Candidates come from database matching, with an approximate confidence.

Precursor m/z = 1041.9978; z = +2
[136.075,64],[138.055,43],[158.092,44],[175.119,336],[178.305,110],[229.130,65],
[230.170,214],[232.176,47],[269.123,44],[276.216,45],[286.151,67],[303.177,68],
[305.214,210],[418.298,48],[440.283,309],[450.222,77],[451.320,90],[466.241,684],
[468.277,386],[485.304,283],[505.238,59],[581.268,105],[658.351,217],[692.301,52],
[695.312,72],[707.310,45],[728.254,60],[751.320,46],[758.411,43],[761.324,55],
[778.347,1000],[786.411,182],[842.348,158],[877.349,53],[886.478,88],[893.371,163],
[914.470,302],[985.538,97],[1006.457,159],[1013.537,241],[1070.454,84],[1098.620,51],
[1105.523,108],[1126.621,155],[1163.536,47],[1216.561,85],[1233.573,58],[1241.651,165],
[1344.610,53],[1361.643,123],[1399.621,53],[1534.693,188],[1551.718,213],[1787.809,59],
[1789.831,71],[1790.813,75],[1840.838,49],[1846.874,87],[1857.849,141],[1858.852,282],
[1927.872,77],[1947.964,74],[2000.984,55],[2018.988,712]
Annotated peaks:
- 136.075: imm Y
- 158.092: y1-NH3
- 175.119: y1
- 286.151: y2-NH3
- 303.177: y2
- 305.214: whole tag
- 440.283: a1
- 466.241: y3
- 468.277: b1
- 581.268: y4
- 658.351: b2
- 695.312: y5
- 758.411: a3
- 778.347: y6-CH4SO
- 786.411: b3
- 842.348: y6
- 886.478: a4
- 893.371: y7-CH4SO
- 914.470: b4
- 985.538: a5
- 1006.457: y8-CH4SO
- 1013.537: b5
- 1070.454: y8
- 1098.620: a6
- 1105.523: y9-CH4SO
- 1126.621: b6
- 1241.651: b7
- 1361.643: y11-CH4SO
- 1551.718: y12-CH4SO
ID: (+304.21)-YW(+3.99)QQVIDM(+15.99)NDYQR
Chance of being right: 0.90
Share of listed intensity explained: 62% | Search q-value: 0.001 | From protein: UDP-glucose 6-dehydrogenase (Ugdh, O70475) | Observed mass: 2081.981 Da

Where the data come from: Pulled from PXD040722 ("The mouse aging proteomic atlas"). Species of origin: Mus musculus. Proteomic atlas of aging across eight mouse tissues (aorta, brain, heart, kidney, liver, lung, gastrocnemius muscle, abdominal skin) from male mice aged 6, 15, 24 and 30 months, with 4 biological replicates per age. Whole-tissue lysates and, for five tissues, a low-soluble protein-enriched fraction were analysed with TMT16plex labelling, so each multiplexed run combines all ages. Sample conditions: strain: C57BL/6J; genotype: wild type; mixed in run: ages 6, 15, 24 and 30 months. Digestion protease: trypsin. Tandem mass spectra were obtained on Orbitrap Fusion Lumos.